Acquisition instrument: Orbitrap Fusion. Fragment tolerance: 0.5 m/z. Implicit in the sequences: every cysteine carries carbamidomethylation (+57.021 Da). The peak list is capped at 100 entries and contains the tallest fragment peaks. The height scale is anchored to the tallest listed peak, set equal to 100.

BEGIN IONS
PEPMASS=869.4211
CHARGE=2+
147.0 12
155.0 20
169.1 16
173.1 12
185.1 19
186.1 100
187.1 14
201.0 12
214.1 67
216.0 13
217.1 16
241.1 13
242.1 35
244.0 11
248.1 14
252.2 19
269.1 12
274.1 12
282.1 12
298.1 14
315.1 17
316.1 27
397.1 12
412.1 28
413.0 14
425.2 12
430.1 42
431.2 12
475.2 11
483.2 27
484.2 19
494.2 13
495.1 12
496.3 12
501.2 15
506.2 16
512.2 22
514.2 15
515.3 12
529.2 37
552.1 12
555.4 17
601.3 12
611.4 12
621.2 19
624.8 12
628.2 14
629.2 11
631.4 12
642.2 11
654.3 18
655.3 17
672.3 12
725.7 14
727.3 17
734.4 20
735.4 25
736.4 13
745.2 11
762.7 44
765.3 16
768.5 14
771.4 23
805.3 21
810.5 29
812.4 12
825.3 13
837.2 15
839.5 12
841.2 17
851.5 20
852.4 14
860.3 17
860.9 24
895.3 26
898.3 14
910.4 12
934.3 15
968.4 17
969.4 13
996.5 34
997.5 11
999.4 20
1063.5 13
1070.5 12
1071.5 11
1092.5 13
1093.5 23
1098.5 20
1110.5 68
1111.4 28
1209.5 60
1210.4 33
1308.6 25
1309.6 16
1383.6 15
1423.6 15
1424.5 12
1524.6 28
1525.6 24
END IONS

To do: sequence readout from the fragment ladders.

Neutral precursor mass: 1736.828 Da, from m/z 869.4211 at charge 2+.

With water plus a proton (19.018) as the starting point, the y ladder from the C-terminus reads:
y(n) 155.0: +136.0 = a gap (residues unknown)
y(n) 242.1: +87.1 = S
y(n) 483.2: +241.1 = possibly K/Q + L/I
y(n) 735.4: +252.2 = possibly D + H
y(n) 895.3: +159.9 = C(+57.02)
y(n) 996.5: +101.2 = T
y(n) 1110.5: +114.0 = N
y(n) 1209.5: +99.0 = V
y(n) 1308.6: +99.1 = V
y(n) 1423.6: +115.0 = D
y(n) 1524.6: +101.0 = T
Remaining mass between the last y ion and MH+: 213.2 = possibly G + R, or N + V

b-ion ladder, read starting at the N-terminus, from a single proton (1.007):
b2 214.1: +213.1 = possibly G + R, or N + V
b3 315.1: +101.0 = T
b4 430.1: +115.0 = D
b5 529.2: +99.1 = V
b(n) 1383.6: +854.4 = a gap (residues unknown)
(MH+ - H2O) less the final b ion: 336.2 = a gap (residues unknown)

The complement of y 483.2 lies 128.0 from b 1383.6: possibly K/Q, or A + G
The complement of y 242.1 lies 113.1 from b 1383.6: L/I

Putting the steps together: [213.1 Da]TDVVNTC[252.2 Da][128.0 Da]LS[136.0 Da]. This is not a full sequence. I and L are not distinguished.

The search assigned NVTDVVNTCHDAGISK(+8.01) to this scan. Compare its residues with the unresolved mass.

213.1 = NV (calculated 213.111)
252.2 = HD (calculated 252.086)
128.0 = AG (calculated 128.059)
136.0 = K(+8.01) (calculated 136.109)
Peptide mass: 1736.824 Da (calculated).

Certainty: 99%
Marked peaks:
155.0  y1
186.1  a2
214.1  b2
242.1  y2
298.1  b3-NH3
315.1  b3
412.1  y4 or b4-H2O
430.1  b4
431.2  b4 13C
483.2  y5
501.2  a5
512.2  b5-NH3
529.2  b5
628.2  b6 or b11^2
735.4  y7
736.4  y7 13C
762.7  y14^2
812.4  y15^2
825.3  b8-H2O
860.3  parent-H2O^2
895.3  y8
996.5  y9
997.5  y9 13C
1092.5  y10-H2O
1110.5  y10
1111.4  y10 13C
1209.5  y11
1210.4  y11 13C
1308.6  y12
1309.6  y12 13C
1383.6  b13
1423.6  y13
1424.5  y13 13C
1524.6  y14
1525.6  y14 13C